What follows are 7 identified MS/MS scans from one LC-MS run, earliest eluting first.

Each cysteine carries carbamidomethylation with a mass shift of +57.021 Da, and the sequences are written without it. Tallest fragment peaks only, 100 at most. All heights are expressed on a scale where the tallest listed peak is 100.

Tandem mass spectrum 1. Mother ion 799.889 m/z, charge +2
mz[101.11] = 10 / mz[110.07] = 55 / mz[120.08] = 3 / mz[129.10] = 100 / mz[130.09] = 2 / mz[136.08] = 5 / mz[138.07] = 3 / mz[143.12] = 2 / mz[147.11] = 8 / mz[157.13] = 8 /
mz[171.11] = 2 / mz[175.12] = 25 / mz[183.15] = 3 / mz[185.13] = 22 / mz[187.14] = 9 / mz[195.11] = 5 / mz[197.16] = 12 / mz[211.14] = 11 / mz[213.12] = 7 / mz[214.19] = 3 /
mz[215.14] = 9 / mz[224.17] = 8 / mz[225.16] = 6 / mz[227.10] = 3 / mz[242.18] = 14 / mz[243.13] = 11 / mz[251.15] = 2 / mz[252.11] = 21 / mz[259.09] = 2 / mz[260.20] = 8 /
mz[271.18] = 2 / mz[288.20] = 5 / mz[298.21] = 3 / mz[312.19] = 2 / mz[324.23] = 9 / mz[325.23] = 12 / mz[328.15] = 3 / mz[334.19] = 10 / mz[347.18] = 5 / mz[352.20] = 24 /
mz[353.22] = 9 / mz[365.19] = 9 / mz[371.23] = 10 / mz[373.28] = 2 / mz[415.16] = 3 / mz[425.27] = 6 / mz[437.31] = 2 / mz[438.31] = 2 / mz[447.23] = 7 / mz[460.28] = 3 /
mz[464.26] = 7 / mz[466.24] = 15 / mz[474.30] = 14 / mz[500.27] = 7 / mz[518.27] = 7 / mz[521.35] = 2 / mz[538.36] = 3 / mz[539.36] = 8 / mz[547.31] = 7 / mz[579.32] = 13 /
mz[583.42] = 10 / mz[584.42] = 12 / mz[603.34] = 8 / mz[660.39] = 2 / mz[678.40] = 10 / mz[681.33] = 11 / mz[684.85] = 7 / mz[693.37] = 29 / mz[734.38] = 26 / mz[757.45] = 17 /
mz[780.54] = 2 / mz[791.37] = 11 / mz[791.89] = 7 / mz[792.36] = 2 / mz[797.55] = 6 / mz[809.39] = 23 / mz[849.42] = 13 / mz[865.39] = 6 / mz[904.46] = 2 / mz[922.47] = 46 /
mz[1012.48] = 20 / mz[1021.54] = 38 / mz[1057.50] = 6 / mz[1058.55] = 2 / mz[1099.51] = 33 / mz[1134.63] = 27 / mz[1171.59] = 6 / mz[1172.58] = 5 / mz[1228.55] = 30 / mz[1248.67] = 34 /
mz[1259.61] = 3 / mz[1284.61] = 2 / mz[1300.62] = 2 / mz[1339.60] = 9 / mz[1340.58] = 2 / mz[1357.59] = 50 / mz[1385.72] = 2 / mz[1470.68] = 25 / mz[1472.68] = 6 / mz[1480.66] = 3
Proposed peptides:
  KLEESYDMESVLR - very strong
Backbone bonds with an ion: 11 of 12; Protein match: Serpin B6 (SERPINB6, P35237); Species: Homo sapiens
Assignments:
| m/z | ion |
|---|---|
| 1357.59 | y11 |
| 1099.51 | y9 |
| 1228.55 | y10 |
| 734.38 | y6 |
| 1470.68 | y12 |
| 175.12 | y1 |
| 1012.48 | y8 |
| 474.30 | y4 |
| 242.18 | b2 |
| 849.42 | y7 |
| 791.37 | prec-NH3^2+ |
| 101.11 | a1 |
| 371.23 | b3 |
| 353.22 | b3-H2O |
| 224.17 | b2-H2O |
| 603.34 | y5 |
| 500.27 | b4 |
| 225.16 | b2-NH3 |
| 865.39 | b7 |
| 136.08 | imm Y |
| 288.20 | y2 |
| 214.19 | a2 |
| 271.18 | y2-NH3 |

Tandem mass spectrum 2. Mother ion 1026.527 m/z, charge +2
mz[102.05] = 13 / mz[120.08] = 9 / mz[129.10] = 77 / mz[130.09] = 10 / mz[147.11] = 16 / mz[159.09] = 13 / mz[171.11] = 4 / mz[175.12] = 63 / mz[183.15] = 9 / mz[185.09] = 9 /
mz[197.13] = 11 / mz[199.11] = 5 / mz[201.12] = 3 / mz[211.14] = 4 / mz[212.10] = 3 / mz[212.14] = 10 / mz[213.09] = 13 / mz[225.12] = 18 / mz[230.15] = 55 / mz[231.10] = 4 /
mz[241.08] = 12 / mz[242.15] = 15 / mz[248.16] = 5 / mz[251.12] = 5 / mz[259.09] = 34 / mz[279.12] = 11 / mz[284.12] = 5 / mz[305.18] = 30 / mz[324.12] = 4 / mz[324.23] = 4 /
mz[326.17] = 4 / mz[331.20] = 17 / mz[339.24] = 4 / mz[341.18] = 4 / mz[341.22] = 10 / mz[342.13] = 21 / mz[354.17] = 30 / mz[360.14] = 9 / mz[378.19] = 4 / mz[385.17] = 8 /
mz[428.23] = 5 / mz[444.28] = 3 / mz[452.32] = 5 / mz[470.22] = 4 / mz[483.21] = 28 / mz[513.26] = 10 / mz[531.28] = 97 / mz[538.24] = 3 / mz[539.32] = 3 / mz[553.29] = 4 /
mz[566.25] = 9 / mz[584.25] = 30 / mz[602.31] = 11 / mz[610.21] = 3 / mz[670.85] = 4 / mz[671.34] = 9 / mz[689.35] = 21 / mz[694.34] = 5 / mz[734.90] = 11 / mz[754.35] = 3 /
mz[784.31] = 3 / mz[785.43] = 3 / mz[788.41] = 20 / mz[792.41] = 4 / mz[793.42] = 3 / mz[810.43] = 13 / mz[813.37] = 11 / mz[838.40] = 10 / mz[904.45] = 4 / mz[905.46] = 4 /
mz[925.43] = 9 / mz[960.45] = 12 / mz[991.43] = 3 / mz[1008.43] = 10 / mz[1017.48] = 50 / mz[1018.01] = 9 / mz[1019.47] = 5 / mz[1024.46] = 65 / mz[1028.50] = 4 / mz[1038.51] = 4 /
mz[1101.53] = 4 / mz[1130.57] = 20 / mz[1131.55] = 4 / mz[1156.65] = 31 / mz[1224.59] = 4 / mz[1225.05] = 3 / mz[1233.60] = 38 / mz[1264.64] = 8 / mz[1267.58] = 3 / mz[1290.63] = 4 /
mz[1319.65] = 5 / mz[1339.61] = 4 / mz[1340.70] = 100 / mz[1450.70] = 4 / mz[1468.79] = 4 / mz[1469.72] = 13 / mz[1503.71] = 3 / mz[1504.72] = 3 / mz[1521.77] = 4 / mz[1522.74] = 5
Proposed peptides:
  [Gln->pyro-Glu]-QIEETKPLLGGDVSAPEGTK - very strong
Backbone bonds with an ion: 15 of 19; Protein match: C-Maf-inducing protein (CMIP, Q8IY22); Species: Homo sapiens
Assignments:
| m/z | ion |
|---|---|
| 1340.70 | y14 |
| 531.28 | y5 |
| 129.10 | y1-H2O |
| 230.15 | y2-H2O |
| 1017.48 | y11 |
| 259.09 | int(EE) |
| 305.18 | y3 |
| 354.17 | b3 |
| 584.25 | b5 |
| 483.21 | b4 |
| 342.13 | int(EET-H2O) |
| 689.35 | y7 |
| 788.41 | y8 |
| 1130.57 | y12 |
| 225.12 | b2 |
| 147.11 | y1 |
| 102.05 | imm E |
| 213.09 | int(ET-H2O) |
| 241.08 | int(EE-H2O) |
| 960.45 | y10 |
| 602.31 | y6 |
| 734.90 | y15^2+ |
| 197.13 | a2 |
| 341.22 | int(LLGG) |
| 130.09 | y1-NH3 |
| 513.26 | y5-H2O |
| 671.34 | y7-H2O |
| 1018.01 | prec-NH3^2+ |
| 566.25 | b5-H2O |
| 360.14 | int(EET) |
| 183.15 | int(PL-CO) |
| 1264.64 | b12 |
| 385.17 | int(SAPE) |
| 452.32 | int(KPLL) |
| 284.12 | int(PEG) |
| 248.16 | y2 |
| 694.34 | b6-H2O |
| 670.85 | y14^2+ |
| 1468.79 | y15 |
| 905.46 | b8-NH3 |
| 211.14 | int(PL) |
| 339.24 | int(KPL) |
| 231.10 | int(ET) |
| 326.17 | a3 |
| 324.23 | int(PLL) |
| 171.11 | int(LG) |
| 553.29 | int(PLLGGD) |
| 1521.77 | b15 |
| 785.43 | y16^2+ |

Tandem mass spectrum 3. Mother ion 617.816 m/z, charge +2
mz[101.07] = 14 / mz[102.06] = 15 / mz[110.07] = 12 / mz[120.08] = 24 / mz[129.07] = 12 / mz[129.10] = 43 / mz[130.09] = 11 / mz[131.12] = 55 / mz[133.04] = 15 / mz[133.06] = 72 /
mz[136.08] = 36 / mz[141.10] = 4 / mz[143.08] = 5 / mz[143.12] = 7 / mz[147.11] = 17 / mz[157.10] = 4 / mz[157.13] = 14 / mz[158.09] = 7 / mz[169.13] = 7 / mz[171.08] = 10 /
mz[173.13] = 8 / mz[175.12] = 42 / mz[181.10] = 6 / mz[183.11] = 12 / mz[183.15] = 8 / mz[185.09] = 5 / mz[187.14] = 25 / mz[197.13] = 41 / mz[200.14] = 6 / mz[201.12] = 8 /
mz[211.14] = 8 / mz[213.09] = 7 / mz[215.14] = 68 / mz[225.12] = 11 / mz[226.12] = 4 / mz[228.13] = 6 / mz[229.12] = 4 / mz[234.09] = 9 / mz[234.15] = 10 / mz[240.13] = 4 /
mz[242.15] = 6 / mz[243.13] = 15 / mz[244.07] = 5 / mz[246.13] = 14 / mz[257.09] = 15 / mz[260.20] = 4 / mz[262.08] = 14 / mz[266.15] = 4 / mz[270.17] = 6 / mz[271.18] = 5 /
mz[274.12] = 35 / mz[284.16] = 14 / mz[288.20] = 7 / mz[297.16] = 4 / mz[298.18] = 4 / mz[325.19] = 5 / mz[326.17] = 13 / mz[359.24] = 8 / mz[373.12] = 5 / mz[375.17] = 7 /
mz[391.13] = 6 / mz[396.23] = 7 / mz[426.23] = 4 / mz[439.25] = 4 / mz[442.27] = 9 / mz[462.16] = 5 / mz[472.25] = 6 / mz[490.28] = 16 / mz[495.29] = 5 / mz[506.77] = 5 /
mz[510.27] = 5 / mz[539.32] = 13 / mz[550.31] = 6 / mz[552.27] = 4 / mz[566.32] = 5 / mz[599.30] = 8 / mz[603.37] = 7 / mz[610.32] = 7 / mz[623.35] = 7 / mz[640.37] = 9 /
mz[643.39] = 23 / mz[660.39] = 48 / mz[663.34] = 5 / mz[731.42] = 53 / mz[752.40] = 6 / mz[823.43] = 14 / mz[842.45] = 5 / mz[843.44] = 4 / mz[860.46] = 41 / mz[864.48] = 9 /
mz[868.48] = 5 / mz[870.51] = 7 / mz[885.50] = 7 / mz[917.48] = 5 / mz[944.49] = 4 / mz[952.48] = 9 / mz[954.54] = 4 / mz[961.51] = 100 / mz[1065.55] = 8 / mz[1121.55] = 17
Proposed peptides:
  ICTEAGLMALR - very strong
Backbone bonds with an ion: 10 of 10; Protein match: 26S proteasome regulatory subunit 4 (PSMC1, P62191); Species: Homo sapiens
Assignments:
| m/z | ion |
|---|---|
| 961.51 | y9 |
| 731.42 | y7 |
| 660.39 | y6 |
| 175.12 | y1 |
| 860.46 | y8 |
| 274.12 | b2 |
| 1121.55 | y10 |
| 490.28 | y4 |
| 133.04 | imm C(cam) |
| 102.06 | imm E |
| 246.13 | a2 |
| 359.24 | y3 |
| 288.20 | y2 |
| 375.17 | b3 |
| 603.37 | y5 |
| 158.09 | y1-NH3 |
| 391.13 | int(CTE) |
| 242.15 | int(AGL) |
| 472.25 | y9-H2O^2+ |
| 373.12 | int(CTE-H2O) |
| 842.45 | y8-H2O |
| 271.18 | y2-NH3 |
| 462.16 | int(CTEA) |
| 552.27 | y10-H2O^2+ |
| 843.44 | y8-NH3 |
| 944.49 | y9-NH3 |

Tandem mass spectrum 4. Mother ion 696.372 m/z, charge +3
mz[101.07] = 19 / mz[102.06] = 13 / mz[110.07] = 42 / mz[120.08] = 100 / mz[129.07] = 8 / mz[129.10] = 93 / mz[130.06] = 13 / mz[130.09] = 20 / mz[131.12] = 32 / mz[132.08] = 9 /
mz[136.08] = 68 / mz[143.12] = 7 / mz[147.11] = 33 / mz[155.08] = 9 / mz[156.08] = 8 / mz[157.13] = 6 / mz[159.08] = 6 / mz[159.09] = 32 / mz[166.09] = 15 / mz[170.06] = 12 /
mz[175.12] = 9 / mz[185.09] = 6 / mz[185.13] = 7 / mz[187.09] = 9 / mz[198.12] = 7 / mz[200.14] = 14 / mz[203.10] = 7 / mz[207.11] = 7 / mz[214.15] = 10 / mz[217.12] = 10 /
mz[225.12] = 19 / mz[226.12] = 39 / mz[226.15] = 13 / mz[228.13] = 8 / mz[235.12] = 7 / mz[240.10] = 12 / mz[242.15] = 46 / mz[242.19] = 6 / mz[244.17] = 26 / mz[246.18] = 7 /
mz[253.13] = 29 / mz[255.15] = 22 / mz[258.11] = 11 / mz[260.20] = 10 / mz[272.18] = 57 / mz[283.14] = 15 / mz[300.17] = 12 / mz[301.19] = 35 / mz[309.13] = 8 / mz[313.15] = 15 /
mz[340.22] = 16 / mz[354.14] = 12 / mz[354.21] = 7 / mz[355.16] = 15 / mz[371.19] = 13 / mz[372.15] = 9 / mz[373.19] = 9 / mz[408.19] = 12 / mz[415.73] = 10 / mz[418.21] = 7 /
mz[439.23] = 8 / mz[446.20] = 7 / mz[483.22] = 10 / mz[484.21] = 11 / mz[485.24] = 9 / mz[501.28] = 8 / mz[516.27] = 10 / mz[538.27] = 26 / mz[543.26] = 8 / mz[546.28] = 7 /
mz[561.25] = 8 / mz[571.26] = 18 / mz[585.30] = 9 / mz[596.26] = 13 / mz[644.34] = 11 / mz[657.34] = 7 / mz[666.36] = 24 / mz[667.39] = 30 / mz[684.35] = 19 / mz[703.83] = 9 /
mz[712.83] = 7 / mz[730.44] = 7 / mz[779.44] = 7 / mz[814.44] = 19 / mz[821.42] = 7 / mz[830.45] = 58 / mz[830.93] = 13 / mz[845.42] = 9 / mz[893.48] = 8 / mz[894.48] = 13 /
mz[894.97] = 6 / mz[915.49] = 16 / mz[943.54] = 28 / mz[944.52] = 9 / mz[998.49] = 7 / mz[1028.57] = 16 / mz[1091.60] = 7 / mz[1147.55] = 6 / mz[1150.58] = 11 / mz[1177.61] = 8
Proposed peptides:
  WIKPGAEQSFLYGNHVLK - strong
Backbone bonds with an ion: 7 of 17; Protein match: 60S ribosome subunit biogenesis protein NIP7 homolog (NIP7, Q9Y221); Species: Homo sapiens
Assignments:
| m/z | ion |
|---|---|
| 120.08 | imm F |
| 129.10 | y1-H2O |
| 136.08 | imm Y |
| 830.45 | y7 |
| 272.18 | a2 |
| 110.07 | imm H |
| 226.12 | int(PGA) |
| 147.11 | y1 |
| 159.09 | imm W |
| 667.39 | y6 |
| 943.54 | y8 |
| 130.09 | y1-NH3 |
| 101.07 | imm Q |
| 355.16 | int(PGAE) |
| 894.48 | y16^2+ |
| 102.06 | imm E |
| 240.10 | int(GAE-H2O) |
| 300.17 | b2 |
| 408.19 | int(GNHV) |
| 644.34 | y11-H2O^2+ |
| 258.11 | int(GAE) |
| 260.20 | y2 |
| 483.22 | int(PGAEQ) |
| 415.73 | y7^2+ |
| 1177.61 | y10 |
| 309.13 | int(GNH) |
| 821.42 | y15-H2O^2+ |
| 354.21 | int(KPGA) |
| 242.19 | y2-H2O |

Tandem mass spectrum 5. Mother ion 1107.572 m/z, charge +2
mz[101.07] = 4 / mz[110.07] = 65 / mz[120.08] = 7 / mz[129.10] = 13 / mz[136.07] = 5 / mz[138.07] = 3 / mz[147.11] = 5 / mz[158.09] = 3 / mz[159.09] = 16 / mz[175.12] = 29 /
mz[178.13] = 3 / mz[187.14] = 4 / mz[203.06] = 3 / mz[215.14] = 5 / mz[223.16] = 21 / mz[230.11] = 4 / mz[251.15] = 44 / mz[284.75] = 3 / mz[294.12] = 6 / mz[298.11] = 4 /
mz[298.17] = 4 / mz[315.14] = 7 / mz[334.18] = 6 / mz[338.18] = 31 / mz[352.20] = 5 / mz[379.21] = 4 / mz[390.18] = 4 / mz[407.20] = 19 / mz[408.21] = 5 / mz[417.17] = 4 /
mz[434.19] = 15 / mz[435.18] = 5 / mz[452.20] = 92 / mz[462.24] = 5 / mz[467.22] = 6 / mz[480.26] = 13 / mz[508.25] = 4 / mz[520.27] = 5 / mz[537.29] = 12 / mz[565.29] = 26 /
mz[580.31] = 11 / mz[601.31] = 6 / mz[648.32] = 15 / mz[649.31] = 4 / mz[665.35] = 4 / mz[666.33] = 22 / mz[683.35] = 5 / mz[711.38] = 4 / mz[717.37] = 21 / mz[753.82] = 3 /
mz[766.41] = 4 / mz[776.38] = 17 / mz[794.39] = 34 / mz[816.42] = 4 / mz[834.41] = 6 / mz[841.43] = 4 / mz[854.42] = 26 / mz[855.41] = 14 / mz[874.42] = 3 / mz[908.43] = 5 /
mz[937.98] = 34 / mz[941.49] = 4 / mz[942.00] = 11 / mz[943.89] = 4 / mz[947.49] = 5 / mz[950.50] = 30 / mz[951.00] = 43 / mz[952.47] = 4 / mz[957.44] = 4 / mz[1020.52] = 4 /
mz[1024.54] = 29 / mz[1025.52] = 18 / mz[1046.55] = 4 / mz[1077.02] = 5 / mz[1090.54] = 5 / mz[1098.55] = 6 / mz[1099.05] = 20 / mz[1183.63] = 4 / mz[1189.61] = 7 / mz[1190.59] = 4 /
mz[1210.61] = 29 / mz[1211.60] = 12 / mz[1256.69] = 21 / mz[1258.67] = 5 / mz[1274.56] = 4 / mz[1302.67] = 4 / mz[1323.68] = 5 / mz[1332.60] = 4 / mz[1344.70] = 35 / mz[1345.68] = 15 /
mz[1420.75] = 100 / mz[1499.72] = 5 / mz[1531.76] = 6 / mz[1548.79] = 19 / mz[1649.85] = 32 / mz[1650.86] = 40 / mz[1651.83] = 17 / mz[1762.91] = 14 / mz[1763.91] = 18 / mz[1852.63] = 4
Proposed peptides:
  WQHLTQPIWGLHHLEYR - very strong
Backbone bonds with an ion: 14 of 16; Protein match: Sodium- and chloride-dependent creatine transporter 1 (SLC6A8, P48029); Species: Homo sapiens
Assignments:
| m/z | ion |
|---|---|
| 1420.75 | y11 |
| 452.20 | b3 |
| 110.07 | imm H |
| 251.15 | int(HL) |
| 951.00 | y15^2+ isotope |
| 1650.86 | y13 isotope |
| 794.39 | b6 |
| 1649.85 | y13 |
| 338.18 | y2 |
| 950.50 | y15^2+ |
| 1210.61 | y9 |
| 1024.54 | y8 |
| 175.12 | y1 |
| 565.29 | b4 |
| 854.42 | y6 |
| 666.33 | b5 |
| 223.16 | int(HL-CO) |
| 717.37 | y5 |
| 1099.05 | prec-NH3^2+ |
| 1548.79 | y12 |
| 1763.91 | y14 isotope |
| 776.38 | b6-H2O |
| 159.09 | imm W |
| 648.32 | b5-H2O |
| 434.19 | b3-H2O |
| 1762.91 | y14 |
| 480.26 | int(QHLT) |
| 942.00 | y15-NH3^2+ |
| 580.31 | y4 |
| 315.14 | b2 |
| 334.18 | int(HLT-H2O) |
| 1098.55 | prec-H2O^2+ |
| 467.22 | y3 |
| 1531.76 | y12-NH3 |
| 352.20 | int(HLT) |
| 215.14 | int(LT) |
| 136.07 | imm Y |
| 1323.68 | y10 |
| 435.18 | b3-NH3 |
| 1020.52 | b16^2+ |
| 298.11 | b2-NH3 |
| 766.41 | y12-NH3^2+ |
| 1190.59 | b9 |
| 187.14 | int(LT-CO) |
| 816.42 | y13-H2O^2+ |
| 649.31 | b5-NH3 |
| 101.07 | imm Q |
| 941.49 | y15-H2O^2+ |
| 230.11 | int(TQ) |
| 379.21 | int(QHL) |
| 874.42 | b7-NH3 |
| 158.09 | y1-NH3 |

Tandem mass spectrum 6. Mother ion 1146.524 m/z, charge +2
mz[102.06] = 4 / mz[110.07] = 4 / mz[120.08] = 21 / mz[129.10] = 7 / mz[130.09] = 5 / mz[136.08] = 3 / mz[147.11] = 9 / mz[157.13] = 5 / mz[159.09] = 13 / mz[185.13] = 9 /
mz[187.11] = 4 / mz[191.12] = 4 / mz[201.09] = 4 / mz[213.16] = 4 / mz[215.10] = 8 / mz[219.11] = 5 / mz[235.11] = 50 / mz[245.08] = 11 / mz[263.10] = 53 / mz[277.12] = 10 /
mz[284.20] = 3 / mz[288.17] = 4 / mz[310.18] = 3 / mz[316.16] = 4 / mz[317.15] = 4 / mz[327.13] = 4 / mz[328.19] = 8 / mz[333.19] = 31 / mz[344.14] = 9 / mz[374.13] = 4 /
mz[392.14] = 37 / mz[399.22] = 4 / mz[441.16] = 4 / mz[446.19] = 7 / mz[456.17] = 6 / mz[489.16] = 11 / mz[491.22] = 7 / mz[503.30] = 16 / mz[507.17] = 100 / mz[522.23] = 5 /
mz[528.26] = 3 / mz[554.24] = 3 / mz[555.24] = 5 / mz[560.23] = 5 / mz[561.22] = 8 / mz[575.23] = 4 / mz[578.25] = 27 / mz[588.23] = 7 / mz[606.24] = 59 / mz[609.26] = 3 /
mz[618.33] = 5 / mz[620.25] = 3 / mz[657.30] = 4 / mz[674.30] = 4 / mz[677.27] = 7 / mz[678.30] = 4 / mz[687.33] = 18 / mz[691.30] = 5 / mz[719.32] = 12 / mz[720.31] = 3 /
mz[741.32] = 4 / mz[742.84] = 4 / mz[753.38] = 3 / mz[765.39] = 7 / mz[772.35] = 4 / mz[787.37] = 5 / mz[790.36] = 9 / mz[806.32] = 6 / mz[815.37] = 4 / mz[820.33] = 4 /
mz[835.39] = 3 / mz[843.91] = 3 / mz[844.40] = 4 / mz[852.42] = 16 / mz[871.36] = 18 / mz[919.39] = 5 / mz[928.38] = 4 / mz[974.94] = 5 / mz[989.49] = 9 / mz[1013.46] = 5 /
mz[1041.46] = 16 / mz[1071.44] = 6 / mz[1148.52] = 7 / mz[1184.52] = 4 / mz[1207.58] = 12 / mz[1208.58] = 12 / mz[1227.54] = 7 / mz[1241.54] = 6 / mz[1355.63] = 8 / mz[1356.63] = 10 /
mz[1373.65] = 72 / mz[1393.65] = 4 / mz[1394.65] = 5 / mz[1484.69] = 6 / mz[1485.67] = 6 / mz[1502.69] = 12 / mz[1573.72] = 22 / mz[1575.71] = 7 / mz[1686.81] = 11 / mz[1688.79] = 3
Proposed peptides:
  DFEDVIAEPEGTHSFDGIWK - very strong
Backbone bonds with an ion: 14 of 19; Protein match: Caveolin-1 (CAV1, Q03135); Species: Homo sapiens
Assignments:
| m/z | ion |
|---|---|
| 507.17 | b4 |
| 1373.65 | y12 |
| 606.24 | b5 |
| 263.10 | b2 |
| 235.11 | a2 |
| 392.14 | b3 |
| 333.19 | y2 |
| 578.25 | a5 |
| 1573.72 | y14 |
| 120.08 | imm F |
| 687.33 | y12^2+ |
| 503.30 | y4 |
| 852.42 | y7 |
| 159.09 | imm W |
| 719.32 | b6 |
| 1502.69 | y13 |
| 245.08 | int(ED) |
| 1686.81 | y15 |
| 489.16 | b4-H2O |
| 277.12 | int(FE) |
| 1356.63 | y12-H2O isotope |
| 147.11 | y1 |
| 790.36 | b7 |
| 344.14 | int(EDV) |
| 185.13 | int(IA) |
| 989.49 | y8 |
| 1355.63 | y12-H2O |
| 328.19 | int(DVI) |
| 215.10 | int(DV) |
| 129.10 | y1-H2O |
| 765.39 | y6 |
| 491.22 | int(FEDV) |
| 588.23 | b5-H2O |
| 1484.69 | y13-H2O |
| 1485.67 | y13-NH3 |
| 618.33 | y5 |
| 157.13 | int(IA-CO) |
| 130.09 | y1-NH3 |
| 787.37 | y14^2+ |
| 522.23 | int(PEGTH) |
| 213.16 | int(VI) |
| 742.84 | y13-H2O^2+ |
| 772.35 | b7-H2O |
| 110.07 | imm H |
| 844.40 | y15^2+ isotope |
| 374.13 | b3-H2O |
| 201.09 | int(AE) |
| 399.22 | int(DVIA) |
| 316.16 | y2-NH3 |
| 187.11 | int(DV-CO) |
| 102.06 | imm E |
| 843.91 | y15^2+ |
| 284.20 | int(VIA) |
| 835.39 | y7-NH3 |

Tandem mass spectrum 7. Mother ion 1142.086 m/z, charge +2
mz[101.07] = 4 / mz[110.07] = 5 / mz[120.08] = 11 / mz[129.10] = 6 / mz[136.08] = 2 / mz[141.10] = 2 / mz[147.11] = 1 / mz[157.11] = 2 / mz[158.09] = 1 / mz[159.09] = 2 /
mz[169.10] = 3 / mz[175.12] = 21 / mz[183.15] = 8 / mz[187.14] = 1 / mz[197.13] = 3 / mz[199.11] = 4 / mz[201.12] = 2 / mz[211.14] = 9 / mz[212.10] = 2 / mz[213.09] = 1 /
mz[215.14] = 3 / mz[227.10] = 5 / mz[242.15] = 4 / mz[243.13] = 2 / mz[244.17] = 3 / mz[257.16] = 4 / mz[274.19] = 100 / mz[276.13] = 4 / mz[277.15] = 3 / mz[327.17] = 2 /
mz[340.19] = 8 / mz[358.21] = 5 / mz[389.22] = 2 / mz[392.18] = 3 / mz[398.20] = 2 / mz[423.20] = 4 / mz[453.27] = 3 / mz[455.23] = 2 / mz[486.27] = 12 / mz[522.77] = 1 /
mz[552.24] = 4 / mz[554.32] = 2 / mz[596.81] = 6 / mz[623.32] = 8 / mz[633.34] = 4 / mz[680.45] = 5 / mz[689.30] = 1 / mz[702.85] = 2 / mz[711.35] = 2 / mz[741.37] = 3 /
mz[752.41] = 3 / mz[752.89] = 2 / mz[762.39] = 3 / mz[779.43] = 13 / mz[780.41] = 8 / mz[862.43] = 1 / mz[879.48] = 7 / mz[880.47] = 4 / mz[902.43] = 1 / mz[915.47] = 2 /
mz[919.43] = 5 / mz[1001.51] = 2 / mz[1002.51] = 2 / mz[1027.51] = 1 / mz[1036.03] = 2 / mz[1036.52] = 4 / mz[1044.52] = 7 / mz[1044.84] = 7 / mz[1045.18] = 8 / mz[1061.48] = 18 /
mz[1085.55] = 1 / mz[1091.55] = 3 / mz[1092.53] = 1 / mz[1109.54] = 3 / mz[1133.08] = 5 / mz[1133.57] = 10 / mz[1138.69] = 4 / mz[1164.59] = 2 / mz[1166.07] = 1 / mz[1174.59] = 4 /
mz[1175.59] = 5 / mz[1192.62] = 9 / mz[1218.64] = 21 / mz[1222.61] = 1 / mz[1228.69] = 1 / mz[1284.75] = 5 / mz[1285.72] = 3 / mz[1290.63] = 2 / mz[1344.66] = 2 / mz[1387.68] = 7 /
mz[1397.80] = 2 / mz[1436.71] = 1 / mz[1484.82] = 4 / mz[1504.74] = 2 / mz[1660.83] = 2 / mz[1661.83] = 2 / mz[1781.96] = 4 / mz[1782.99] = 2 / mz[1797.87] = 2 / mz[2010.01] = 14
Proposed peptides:
  PLFQFFVPDALNDRHPDVR - very strong
Backbone bonds with an ion: 12 of 18; Protein match: Stalled ribosome sensor GCN1 (GCN1, Q92616); Species: Homo sapiens
Assignments:
| m/z | ion |
|---|---|
| 274.19 | y2 |
| 175.12 | y1 |
| 2010.01 | b17 |
| 779.43 | y6 |
| 486.27 | b4 |
| 120.08 | imm F |
| 1133.57 | prec-NH3^2+ |
| 1192.62 | y10 |
| 211.14 | b2 |
| 780.41 | b6 |
| 623.32 | y5 |
| 183.15 | a2 |
| 1387.68 | y12-NH3 |
| 879.48 | b7 |
| 596.81 | y10^2+ |
| 110.07 | imm H |
| 1133.08 | prec-H2O^2+ |
| 358.21 | b3 |
| 1175.59 | y10-NH3 |
| 257.16 | y2-NH3 |
| 276.13 | int(FQ) |
| 633.34 | b5 |
| 101.07 | imm Q |
| 1174.59 | y10-H2O |
| 423.20 | int(FQF) |
| 762.39 | b6-H2O |
| 752.41 | a6 |
| 1091.55 | b9 |
| 197.13 | int(VP) |
| 1290.63 | y11-NH3 |
| 1661.83 | b14 isotope |
| 702.85 | y12^2+ |
| 157.11 | y1-H2O |
| 389.22 | y3 |
| 1504.74 | b13 |
| 1660.83 | b14 |
| 158.09 | y1-NH3 |
| 213.09 | int(PD) |

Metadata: Sample origin: Homo sapiens. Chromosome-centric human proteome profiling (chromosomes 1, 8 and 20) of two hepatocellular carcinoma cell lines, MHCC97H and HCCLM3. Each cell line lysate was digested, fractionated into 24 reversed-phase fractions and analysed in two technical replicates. Sample conditions: run type: fraction series; strain: HCCLM3; material: cells; health: hepatocellular carcinoma; method: Q Exactive, data-dependent LC-MS/MS. Spectra were acquired by HCD fragmentation.